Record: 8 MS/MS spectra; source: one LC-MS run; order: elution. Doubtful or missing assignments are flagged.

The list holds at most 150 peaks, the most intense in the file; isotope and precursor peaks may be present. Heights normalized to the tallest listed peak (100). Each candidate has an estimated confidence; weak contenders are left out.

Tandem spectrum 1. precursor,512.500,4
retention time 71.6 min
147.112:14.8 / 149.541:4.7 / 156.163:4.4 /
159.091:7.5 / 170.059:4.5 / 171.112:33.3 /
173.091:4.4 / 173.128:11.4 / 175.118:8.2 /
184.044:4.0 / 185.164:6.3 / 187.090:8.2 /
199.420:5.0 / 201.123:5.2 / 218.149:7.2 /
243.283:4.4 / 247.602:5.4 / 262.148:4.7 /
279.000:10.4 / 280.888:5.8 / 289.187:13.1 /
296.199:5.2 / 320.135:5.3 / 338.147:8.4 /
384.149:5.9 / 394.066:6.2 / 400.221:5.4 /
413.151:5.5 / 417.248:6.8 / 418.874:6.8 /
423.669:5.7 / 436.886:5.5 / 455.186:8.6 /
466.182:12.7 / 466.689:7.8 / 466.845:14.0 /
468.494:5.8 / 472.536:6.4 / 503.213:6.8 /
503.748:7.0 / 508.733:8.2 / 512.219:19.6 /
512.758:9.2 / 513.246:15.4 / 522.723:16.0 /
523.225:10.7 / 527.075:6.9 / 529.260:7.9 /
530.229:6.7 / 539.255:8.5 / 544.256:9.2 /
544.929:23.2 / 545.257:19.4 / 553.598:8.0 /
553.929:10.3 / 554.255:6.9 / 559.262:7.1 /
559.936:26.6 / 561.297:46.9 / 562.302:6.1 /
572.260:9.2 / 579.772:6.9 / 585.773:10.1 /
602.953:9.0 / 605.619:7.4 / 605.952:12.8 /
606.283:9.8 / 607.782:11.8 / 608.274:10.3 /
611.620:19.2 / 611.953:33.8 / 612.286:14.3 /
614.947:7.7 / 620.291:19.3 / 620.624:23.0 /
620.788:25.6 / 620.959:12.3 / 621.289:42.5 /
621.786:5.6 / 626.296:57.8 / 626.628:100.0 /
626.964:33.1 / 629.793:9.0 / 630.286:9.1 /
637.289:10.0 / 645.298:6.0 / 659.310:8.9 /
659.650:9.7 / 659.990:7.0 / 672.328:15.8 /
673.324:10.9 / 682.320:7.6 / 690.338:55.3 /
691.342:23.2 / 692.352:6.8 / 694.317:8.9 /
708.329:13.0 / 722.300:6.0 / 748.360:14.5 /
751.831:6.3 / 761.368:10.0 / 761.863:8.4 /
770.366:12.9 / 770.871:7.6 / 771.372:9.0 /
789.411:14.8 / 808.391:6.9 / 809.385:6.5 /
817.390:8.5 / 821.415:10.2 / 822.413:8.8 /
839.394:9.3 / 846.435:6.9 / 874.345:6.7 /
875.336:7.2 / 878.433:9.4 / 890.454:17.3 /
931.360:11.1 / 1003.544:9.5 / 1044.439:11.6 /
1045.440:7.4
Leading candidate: AVAEHGELALITVEGSQAAK + an iron(III) ion in place of three protons (+52.911 Da) (site open)
Confidence: 0.90
Explained peaks: y1 (147.112); b2 (171.112); y2-NH3 (201.123); y2 (218.149); y3 (289.187); internal-AEH-H2O (320.135); internal-AEH (338.147); y4-NH3 (400.221); y4 (417.248); b9^2+ (466.182); b10^2+ (522.723); b10^2+ M+1 (523.225); y6 (561.297); y6 M+1 (562.302); b12-H2O^2+ (620.788); y18^3+ (626.296); y18^3+ M+1 (626.628); y18^3+ M+2 (626.964); b12^2+ (629.793); y19^3+ (659.310); y19^3+ M+1 (659.650); y19^3+ M+2 (659.990); y7-H2O (672.328); y7 (690.338); y7 M+1 (691.342); y15-H2O^2+ (761.368); y15^2+ (770.366); y15^2+ M+1 (770.871); y15^2+ M+2 (771.372); y8 (789.411); y9 (890.454); b9 (931.360); y10 (1003.544); b10 (1044.439); b10 M+1 (1045.440)

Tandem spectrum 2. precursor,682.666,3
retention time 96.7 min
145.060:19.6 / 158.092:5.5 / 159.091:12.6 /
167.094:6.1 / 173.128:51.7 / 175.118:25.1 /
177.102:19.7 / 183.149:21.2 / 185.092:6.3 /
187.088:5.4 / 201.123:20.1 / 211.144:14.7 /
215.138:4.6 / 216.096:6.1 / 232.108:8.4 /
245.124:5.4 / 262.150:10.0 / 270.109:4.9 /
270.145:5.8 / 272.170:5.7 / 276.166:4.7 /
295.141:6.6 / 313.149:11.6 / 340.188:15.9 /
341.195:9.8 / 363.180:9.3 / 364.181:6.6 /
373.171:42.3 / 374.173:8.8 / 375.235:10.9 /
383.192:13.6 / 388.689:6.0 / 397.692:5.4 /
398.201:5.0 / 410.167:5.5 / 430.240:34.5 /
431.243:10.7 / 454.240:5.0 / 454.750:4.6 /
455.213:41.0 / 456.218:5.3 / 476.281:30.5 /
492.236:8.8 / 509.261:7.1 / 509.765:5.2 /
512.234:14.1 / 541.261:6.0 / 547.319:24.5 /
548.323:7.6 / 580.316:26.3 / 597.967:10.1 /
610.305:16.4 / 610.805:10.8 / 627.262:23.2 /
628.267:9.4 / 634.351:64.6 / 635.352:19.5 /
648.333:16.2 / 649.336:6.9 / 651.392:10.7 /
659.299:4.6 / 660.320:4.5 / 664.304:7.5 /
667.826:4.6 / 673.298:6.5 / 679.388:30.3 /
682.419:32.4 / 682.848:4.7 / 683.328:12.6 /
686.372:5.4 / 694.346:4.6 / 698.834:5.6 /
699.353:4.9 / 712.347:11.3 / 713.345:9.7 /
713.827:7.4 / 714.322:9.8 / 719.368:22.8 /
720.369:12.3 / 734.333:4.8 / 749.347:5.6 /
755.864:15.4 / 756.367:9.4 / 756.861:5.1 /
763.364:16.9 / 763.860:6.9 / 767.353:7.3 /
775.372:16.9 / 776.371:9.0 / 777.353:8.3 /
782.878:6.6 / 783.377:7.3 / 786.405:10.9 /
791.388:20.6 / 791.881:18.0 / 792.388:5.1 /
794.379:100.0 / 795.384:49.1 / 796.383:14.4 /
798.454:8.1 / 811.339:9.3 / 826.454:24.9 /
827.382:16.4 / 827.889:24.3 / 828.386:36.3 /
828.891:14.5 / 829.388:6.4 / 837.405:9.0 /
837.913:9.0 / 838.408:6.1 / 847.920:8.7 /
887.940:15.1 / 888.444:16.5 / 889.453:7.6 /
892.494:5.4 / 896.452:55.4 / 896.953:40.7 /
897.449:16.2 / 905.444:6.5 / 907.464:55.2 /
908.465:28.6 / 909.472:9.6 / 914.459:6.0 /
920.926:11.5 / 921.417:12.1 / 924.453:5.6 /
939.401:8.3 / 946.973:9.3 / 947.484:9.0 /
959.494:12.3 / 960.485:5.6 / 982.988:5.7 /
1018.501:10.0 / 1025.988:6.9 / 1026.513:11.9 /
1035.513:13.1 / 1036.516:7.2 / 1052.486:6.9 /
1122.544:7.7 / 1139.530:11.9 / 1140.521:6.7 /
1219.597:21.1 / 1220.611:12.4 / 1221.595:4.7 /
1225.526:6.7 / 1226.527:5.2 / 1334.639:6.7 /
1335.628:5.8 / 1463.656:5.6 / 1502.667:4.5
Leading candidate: SID(cam)PLEDPSQLC(cam)SATLSR
Confidence: 0.40
Alternative assignments: (cam)-SIDPLEDPSQLC(cam)SATLSR 0.30
Explained peaks, assuming the first: y1-NH3 (158.092); a2 (173.128); y1 (175.118); internal-PL-CO (183.149); internal-PS (185.092); b2 (201.123); internal-PL (211.144); internal-TL (215.138); internal-SQ (216.096); y2-NH3 (245.124); y2 (262.150); internal-D(cam)P (270.109); internal-PSQ-H2O (295.141); internal-PSQ (313.149); internal-PLE (340.188); b3 (373.171); b3 M+1 (374.173); y3 (375.235); internal-ID(cam)P (383.192); y7-H2O^2+ (388.689); y7^2+ (397.692); y8^2+ (454.240); internal-PLED (455.213); internal-PLED M+1 (456.218); y4 (476.281); y9-H2O^2+ (509.261); y9-H2O^2+ M+1 (509.765); internal-D(cam)PLE (512.234); y5 (547.319); y5 M+1 (548.323); y11^2+ (610.305); y11^2+ M+1 (610.805); y6 (634.351); y6 M+1 (635.352); y12-NH3^2+ (659.299); y12^2+ (667.826); internal-PSQLC(cam)S (673.298); b6-H2O (694.346); b6 (712.347); b6 M+1 (713.345); y7-NH3 (777.353); y7 (794.379); y7 M+1 (795.384); y7 M+2 (796.383); b7 (827.382); y15^2+ (837.405); y15^2+ M+1 (837.913); y15^2+ M+2 (838.408); y8 (907.464); y8 M+1 (908.465); y8 M+2 (909.472); y9-NH3 (1018.501); y9 (1035.513); y9 M+1 (1036.516); y10 (1122.544); b10 (1139.530); y11 (1219.597); y12 (1334.639); y13 (1463.656)

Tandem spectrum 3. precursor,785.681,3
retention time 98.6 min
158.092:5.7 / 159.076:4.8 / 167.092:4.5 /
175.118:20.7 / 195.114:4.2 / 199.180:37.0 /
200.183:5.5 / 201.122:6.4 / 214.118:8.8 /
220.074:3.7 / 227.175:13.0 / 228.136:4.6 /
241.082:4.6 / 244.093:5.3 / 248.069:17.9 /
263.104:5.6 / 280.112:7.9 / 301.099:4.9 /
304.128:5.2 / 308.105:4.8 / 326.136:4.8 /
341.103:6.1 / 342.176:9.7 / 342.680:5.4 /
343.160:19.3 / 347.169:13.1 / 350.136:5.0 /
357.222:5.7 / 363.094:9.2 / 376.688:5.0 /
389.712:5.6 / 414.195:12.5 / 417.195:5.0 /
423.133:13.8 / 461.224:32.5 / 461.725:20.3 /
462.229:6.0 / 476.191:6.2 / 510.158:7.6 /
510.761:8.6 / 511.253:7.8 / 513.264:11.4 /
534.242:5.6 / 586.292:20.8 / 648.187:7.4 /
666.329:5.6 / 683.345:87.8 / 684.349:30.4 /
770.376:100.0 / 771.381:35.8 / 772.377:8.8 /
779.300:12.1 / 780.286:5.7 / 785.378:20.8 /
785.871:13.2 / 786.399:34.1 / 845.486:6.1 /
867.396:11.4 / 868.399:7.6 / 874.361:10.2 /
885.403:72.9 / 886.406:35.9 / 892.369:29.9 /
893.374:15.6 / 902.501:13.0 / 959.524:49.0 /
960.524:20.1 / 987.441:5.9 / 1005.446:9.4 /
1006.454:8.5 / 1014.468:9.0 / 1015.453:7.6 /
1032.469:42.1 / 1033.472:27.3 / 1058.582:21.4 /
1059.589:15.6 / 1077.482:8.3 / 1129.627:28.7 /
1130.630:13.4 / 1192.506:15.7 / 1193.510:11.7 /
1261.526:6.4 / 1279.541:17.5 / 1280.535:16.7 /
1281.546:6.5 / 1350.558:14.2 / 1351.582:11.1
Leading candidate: LISDC(cam)SSEIASC(cam)FDSPSD(-h2o)NLR
Confidence: 0.60
Alternative assignments: LISDC(cam)SSEIASC(cam)FDSPS(-h2o)DNLR 0.25
Explained peaks, assuming the first: y1-NH3 (158.092); internal-AS (159.076); y1 (175.118); a2 (199.180); a2 M+1 (200.183); internal-IS (201.122); internal-C(cam)S-CO (220.074); b2 (227.175); internal-NL (228.136); internal-C(cam)S (248.069); internal-FD (263.104); internal-C(cam)F-CO (280.112); internal-C(cam)F (308.105); y6^2+ (342.176); y6^2+ M+1 (342.680); internal-FDS (350.136); internal-SDC(cam) (363.094); y7-H2O^2+ (376.688); internal-SSEI (417.195); internal-C(cam)FD (423.133); y5 (586.292); y6 (683.345); y6 M+1 (684.349); y7 (770.376); y7 M+1 (771.381); y8-H2O (867.396); y8-H2O M+1 (868.399); b8-H2O (874.361); y8 (885.403); y8 M+1 (886.406); b8 (892.369); b8 M+1 (893.374); b9-H2O (987.441); b9 (1005.446); b9 M+1 (1006.454); y9-H2O (1014.468); y9-NH3 (1015.453); y9 (1032.469); y9 M+1 (1033.472); y10 (1192.506); y10 M+1 (1193.510); y11-H2O (1261.526); y11 (1279.541); y11 M+1 (1280.535); y11 M+2 (1281.546); y12 (1350.558)

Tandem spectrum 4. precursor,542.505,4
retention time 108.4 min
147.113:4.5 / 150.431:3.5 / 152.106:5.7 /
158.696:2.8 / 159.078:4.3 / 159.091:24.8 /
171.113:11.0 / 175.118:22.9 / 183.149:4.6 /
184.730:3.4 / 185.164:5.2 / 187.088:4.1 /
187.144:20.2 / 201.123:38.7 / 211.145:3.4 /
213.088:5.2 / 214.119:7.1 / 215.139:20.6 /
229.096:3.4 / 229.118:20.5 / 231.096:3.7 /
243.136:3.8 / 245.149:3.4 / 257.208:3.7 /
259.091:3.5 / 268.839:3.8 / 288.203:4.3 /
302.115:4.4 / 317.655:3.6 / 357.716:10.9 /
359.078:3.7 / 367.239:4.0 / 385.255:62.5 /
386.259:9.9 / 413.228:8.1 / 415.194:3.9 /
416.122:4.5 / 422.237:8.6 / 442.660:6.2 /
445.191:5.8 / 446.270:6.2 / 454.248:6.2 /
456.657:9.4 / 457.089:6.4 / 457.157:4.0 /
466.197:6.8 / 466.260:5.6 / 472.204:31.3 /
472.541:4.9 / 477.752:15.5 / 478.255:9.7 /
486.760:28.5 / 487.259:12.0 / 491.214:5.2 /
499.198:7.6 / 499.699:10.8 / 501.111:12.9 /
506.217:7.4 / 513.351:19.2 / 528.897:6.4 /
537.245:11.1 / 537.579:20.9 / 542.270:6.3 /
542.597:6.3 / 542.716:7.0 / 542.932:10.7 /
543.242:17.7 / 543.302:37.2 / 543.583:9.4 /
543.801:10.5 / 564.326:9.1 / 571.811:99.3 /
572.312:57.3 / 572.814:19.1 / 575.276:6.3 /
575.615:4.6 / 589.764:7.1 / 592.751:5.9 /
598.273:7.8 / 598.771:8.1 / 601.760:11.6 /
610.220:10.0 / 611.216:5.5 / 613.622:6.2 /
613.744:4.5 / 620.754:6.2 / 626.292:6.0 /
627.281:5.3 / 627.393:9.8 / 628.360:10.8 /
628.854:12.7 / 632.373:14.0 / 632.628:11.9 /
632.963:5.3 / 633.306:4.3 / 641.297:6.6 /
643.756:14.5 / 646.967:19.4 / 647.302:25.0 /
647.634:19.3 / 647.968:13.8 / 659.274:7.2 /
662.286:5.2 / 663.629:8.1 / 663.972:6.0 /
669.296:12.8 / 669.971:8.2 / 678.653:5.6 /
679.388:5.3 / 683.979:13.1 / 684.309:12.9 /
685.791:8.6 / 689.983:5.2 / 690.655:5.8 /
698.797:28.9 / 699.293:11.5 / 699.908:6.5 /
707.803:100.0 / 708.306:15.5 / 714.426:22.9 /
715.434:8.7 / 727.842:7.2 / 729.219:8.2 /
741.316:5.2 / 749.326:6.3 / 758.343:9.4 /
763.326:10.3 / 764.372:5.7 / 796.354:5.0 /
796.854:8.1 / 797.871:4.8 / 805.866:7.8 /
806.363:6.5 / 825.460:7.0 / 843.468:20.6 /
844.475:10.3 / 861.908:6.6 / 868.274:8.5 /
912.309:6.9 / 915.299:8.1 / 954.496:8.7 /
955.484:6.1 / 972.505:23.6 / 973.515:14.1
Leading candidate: VETDIDWLGIEESNKPIR + an iron(III) ion in place of three protons (+52.911 Da) (site open)
Confidence: 0.90
Explained peaks: immonium W (159.091); internal-LG (171.113); y1 (175.118); internal-PI-CO (183.149); a2 (201.123); internal-PI (211.145); internal-ET-H2O (213.088); internal-IE-CO (215.139); b2 (229.118); internal-ET (231.096); internal-IE (243.136); internal-EE (259.091); y2 (288.203); y6^2+ (357.716); y3 (385.255); y3 M+1 (386.259); y7-H2O^2+ (413.228); y7^2+ (422.237); b4 (445.191); y8-H2O^2+ (477.752); y8-H2O^2+ M+1 (478.255); y8^2+ (486.760); y8^2+ M+1 (487.259); y4 (513.351); y13^3+ (537.245); y13^3+ M+1 (537.579); y10^2+ (571.811); y10^2+ M+1 (572.312); y10^2+ M+2 (572.814); y5 (627.393); y11^2+ (628.360); y16^3+ (646.967); y16^3+ M+1 (647.302); y16^3+ M+2 (647.634); y16^3+ M+3 (647.968); y17^3+ (689.983); y6 (714.426); y6 M+1 (715.434); y13-H2O^2+ (796.354); y13-NH3^2+ (796.854); y7-H2O (825.460); y7 (843.468); y7 M+1 (844.475); y14^2+ (861.908); y8-H2O (954.496); y8-NH3 (955.484); y8 (972.505); y8 M+1 (973.515)

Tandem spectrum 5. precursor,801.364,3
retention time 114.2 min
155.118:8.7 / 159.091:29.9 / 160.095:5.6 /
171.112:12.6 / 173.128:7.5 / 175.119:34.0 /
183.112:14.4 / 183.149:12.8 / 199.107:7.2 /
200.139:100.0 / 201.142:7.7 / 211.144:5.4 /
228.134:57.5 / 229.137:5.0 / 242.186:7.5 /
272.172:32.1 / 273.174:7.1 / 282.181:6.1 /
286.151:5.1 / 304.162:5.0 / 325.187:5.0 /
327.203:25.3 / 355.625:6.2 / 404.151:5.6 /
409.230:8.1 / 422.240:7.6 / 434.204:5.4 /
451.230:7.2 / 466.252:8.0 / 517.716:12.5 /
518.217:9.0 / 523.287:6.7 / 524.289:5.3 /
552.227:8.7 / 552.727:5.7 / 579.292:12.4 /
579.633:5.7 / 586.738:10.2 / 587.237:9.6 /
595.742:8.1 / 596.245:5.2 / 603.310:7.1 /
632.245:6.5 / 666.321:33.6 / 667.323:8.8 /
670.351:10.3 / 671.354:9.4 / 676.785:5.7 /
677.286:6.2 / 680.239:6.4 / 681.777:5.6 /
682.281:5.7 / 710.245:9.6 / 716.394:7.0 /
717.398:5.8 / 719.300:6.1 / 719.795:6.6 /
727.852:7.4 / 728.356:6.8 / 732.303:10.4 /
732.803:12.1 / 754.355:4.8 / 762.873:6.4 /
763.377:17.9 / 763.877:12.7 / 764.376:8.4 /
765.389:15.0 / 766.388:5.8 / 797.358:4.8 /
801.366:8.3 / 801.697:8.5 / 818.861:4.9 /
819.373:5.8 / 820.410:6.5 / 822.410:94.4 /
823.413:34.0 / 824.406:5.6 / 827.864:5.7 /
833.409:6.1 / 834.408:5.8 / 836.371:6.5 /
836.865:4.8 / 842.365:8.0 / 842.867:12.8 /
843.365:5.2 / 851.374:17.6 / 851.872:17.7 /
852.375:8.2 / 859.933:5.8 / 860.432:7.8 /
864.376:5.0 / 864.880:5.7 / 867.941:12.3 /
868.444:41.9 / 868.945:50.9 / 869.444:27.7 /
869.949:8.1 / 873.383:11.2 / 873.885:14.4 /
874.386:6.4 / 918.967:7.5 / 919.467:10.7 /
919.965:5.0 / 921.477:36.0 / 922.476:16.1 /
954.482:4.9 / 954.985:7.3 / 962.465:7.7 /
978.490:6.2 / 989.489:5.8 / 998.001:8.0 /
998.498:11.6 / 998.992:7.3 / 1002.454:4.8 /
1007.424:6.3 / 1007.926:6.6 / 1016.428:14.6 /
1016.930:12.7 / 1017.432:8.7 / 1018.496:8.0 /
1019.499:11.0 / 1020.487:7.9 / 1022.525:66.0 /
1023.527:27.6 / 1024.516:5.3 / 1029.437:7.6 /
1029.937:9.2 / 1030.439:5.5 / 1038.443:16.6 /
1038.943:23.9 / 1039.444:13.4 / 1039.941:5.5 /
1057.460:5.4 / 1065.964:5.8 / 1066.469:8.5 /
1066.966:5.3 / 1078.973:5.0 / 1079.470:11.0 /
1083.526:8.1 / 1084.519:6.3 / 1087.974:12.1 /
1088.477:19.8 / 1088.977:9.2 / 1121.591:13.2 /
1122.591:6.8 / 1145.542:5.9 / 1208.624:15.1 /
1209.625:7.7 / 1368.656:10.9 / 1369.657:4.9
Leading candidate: NLVSQDPVQC(cam)SVTVGVSQFER and an iron(III) ion in place of three protons (+52.911 Da), position not fixed by the fragments
Confidence: 0.90
Explained peaks: y1 (175.119); a2 (200.139); a2 M+1 (201.142); b2 (228.134); b2 M+1 (229.137); y2-H2O (286.151); y2 (304.162); internal-PVQ (325.187); b3 (327.203); y3-NH3 (434.204); y3 (451.230); y4 (579.292); y5 (666.321); y5 M+1 (667.323); y6 (765.389); y6 M+1 (766.388); y7 (822.410); y7 M+1 (823.413); y8 (921.477); y8 M+1 (922.476); y9 (1022.525); y9 M+1 (1023.527); y18-H2O^2+ (1029.437); y18-H2O^2+ M+1 (1029.937); y18-H2O^2+ M+2 (1030.439); y18^2+ (1038.443); y18^2+ M+1 (1038.943); y18^2+ M+2 (1039.444); y18^2+ M+3 (1039.941); y19-H2O^2+ (1078.973); y19-H2O^2+ M+1 (1079.470); y19^2+ (1087.974); y19^2+ M+1 (1088.477); y19^2+ M+2 (1088.977); y10 (1121.591); y10 M+1 (1122.591); y11 (1208.624); y11 M+1 (1209.625); y12 (1368.656); y12 M+1 (1369.657)

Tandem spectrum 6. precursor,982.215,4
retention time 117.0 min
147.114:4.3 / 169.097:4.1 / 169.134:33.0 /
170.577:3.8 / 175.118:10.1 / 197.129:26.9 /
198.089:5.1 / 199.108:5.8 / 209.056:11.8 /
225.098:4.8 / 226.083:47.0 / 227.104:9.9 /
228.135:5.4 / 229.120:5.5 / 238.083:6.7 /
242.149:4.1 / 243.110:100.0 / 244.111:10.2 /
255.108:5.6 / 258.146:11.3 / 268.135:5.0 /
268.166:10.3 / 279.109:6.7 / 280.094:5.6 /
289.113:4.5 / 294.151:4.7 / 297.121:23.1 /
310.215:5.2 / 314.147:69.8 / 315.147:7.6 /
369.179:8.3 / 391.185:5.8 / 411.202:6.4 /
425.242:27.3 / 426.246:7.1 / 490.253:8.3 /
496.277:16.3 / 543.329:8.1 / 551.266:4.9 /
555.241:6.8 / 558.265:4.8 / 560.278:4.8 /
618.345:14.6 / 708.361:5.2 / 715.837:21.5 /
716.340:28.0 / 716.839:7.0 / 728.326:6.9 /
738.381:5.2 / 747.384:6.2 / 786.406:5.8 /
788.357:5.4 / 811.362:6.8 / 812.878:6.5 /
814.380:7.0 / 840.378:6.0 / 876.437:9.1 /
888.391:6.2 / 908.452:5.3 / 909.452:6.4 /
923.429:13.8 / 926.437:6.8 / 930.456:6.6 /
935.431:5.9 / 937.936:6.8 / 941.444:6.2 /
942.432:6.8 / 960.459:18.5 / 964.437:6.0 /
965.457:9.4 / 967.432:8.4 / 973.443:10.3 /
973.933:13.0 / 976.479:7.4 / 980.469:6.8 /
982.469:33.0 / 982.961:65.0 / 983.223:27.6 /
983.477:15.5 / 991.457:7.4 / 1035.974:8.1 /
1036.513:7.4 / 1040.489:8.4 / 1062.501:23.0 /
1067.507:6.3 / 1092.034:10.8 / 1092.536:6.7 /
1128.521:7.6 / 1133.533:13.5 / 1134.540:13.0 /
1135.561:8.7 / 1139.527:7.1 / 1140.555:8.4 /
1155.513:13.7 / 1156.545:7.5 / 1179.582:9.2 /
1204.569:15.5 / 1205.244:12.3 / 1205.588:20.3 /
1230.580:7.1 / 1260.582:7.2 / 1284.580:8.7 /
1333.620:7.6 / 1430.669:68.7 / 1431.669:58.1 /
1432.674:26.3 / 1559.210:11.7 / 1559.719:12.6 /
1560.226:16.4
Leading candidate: NQAPVLDAPFANH(cam)LGNGYSASSNLPEAAADEEKVDEK
Confidence: 0.45
Explained peaks: y1 (147.114); internal-AP (169.097); internal-PV-CO (169.134); internal-PV (197.129); internal-PE-CO (199.108); b2-H2O (225.098); b2-NH3 (226.083); internal-PE (227.104); internal-NL (228.135); internal-LD (229.120); b2 (243.110); b2 M+1 (244.111); y2-H2O (258.146); internal-APV (268.166); internal-SSN (289.113); b3-NH3 (297.121); internal-PVL (310.215); b3 (314.147); internal-PEAA (369.179); y3 (391.185); b4 (411.202); internal-PVLD (425.242); internal-PVLD M+1 (426.246); y4 (490.253); internal-PVLDA (496.277); internal-PEAAAD (555.241); y10-H2O^2+ (558.265); y5 (618.345); y13^2+ (715.837); y13^2+ M+1 (716.340); y13^2+ M+2 (716.839); b7 (738.381); y6 (747.384); y7 (876.437); b18-NH3^2+ (960.459); y8-H2O (973.443); y8 (991.457); b10-NH3 (1036.513); y9 (1062.501); y10 (1133.533); y10 M+1 (1134.540); y32^3+ (1139.527); y11 (1204.569); b36^3+ (1260.582); y12 (1333.620); y13 (1430.669); y13 M+1 (1431.669); y13 M+2 (1432.674); y29^2+ (1559.210); y29^2+ M+1 (1559.719); y29^2+ M+2 (1560.226)

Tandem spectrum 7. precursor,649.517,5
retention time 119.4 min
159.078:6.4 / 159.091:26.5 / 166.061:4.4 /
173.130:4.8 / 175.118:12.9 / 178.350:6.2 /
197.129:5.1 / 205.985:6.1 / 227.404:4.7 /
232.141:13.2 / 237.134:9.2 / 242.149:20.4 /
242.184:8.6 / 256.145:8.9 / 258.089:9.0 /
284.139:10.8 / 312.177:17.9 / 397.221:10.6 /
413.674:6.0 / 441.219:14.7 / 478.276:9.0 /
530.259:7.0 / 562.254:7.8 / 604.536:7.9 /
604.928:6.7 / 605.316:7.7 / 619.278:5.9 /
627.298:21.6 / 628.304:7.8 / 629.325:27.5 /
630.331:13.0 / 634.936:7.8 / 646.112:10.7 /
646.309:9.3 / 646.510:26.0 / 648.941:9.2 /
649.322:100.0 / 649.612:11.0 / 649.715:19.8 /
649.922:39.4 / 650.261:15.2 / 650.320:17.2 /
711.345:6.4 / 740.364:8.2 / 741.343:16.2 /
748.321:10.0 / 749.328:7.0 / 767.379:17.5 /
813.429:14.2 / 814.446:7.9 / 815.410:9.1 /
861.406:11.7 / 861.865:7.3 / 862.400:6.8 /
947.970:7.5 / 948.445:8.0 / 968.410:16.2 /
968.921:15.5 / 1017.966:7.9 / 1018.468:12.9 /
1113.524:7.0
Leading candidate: IQVHPTHPWLVTAD(-h2o)DSDHVSVWNWEHR
Confidence: 0.10
Alternative assignments: IQVHPTHPWLVTADD(-h2o)SDHVSVWNWEHR 0.10; IQVHPTHPWLVTADDSD(-h2o)HVSVWNWEHR 0.10
Explained peaks, assuming the first: immonium W (159.091); y1 (175.118); b2 (242.149); y2 (312.177); internal-PWL (397.221); y3 (441.219); b4 (478.276); y4 (627.298); y4 M+1 (628.304); prec-NH3^5+ (646.112); prec-NH3^5+ M+1 (646.309); prec-NH3^5+ M+2 (646.510); y5 (741.343); b7 (813.429); y16^2+ (968.410); y17^2+ (1017.966); y17^2+ M+1 (1018.468); y8 (1113.524)

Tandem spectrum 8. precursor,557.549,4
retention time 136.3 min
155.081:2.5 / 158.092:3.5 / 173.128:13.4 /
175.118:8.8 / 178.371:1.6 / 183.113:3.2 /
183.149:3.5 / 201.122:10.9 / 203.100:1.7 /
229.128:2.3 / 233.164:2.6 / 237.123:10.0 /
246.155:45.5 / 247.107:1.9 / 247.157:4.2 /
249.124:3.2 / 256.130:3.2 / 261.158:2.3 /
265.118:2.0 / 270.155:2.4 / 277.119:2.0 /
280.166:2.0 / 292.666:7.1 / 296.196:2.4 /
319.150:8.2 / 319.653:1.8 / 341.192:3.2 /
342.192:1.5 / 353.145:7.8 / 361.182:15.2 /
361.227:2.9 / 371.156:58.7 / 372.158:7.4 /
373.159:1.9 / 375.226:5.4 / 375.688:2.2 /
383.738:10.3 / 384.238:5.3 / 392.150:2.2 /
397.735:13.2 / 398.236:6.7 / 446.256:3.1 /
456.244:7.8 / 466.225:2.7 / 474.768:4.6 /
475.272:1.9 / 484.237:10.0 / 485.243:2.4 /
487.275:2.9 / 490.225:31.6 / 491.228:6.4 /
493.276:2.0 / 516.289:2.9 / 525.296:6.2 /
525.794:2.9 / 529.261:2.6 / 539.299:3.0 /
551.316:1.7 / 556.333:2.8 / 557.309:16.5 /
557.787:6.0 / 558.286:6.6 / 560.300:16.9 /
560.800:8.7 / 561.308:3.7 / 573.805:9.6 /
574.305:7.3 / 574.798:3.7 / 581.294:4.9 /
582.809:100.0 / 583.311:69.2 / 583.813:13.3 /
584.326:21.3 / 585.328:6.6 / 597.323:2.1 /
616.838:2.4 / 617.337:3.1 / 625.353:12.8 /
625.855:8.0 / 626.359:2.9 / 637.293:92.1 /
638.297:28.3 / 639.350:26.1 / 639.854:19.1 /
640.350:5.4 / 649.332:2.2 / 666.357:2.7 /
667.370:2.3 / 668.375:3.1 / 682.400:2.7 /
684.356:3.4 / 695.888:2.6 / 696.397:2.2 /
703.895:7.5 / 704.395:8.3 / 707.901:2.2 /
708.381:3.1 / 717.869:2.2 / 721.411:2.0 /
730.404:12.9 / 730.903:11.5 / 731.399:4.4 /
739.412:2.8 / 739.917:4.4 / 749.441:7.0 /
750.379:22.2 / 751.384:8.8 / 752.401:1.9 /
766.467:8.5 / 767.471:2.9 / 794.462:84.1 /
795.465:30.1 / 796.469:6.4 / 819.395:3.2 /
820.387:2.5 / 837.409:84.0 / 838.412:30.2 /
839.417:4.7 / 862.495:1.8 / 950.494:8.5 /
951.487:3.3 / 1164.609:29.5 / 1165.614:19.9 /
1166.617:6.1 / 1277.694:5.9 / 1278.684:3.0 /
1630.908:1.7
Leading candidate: RGQK(glut)PLPGTDIISLFEDAR
Confidence: 0.75
Explained peaks: internal-PG (155.081); y1-NH3 (158.092); internal-IS-CO (173.128); y1 (175.118); internal-IS-H2O (183.113); internal-IS (201.122); y2-NH3 (229.128); internal-LF-CO (233.164); y2 (246.155); y2 M+1 (247.157); internal-FE-CO (249.124); internal-PGT (256.130); internal-LF (261.158); internal-FE (277.119); b4^2+ (292.666); y5^2+ (319.150); y5^2+ M+1 (319.653); b5^2+ (341.192); y3 (361.182); internal-PGTD (371.156); internal-PGTD M+1 (372.158); internal-PGTD M+2 (373.159); y6^2+ (375.688); internal-FED (392.150); b6^2+ (397.735); b6^2+ M+1 (398.236); b7^2+ (446.256); b8^2+ (474.768); b8^2+ M+1 (475.272); y4 (490.225); y4 M+1 (491.228); b13^3+ (493.276); b9-H2O^2+ (516.289); b9^2+ (525.296); b9^2+ M+1 (525.794); b10-H2O^2+ (573.805); b10-H2O^2+ M+1 (574.305); y10-NH3^2+ (581.294); b10^2+ (582.809); b10^2+ M+1 (583.311); b10^2+ M+2 (583.813); b4 (584.326); b4 M+1 (585.328); internal-PGTDII (597.323); y5 (637.293); y5 M+1 (638.297); b11^2+ (639.350); b11^2+ M+1 (639.854); b11^2+ M+2 (640.350); b12^2+ (695.888); b13-H2O^2+ (730.404); b13-H2O^2+ M+1 (730.903); b13-H2O^2+ M+2 (731.399); b13^2+ (739.412); b13^2+ M+1 (739.917); y6 (750.379); y6 M+1 (751.384); b6 (794.462); b6 M+1 (795.465); b6 M+2 (796.469); y7-H2O (819.395); y7-NH3 (820.387); y7 (837.409); y7 M+1 (838.412); y7 M+2 (839.417); y8 (950.494); b10 (1164.609); b10 M+1 (1165.614); b10 M+2 (1166.617); b11 (1277.694)

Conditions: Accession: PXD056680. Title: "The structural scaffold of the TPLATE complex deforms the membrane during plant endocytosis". The biological source of the sample is Arabidopsis thaliana. The proteins underwent trypsin digestion.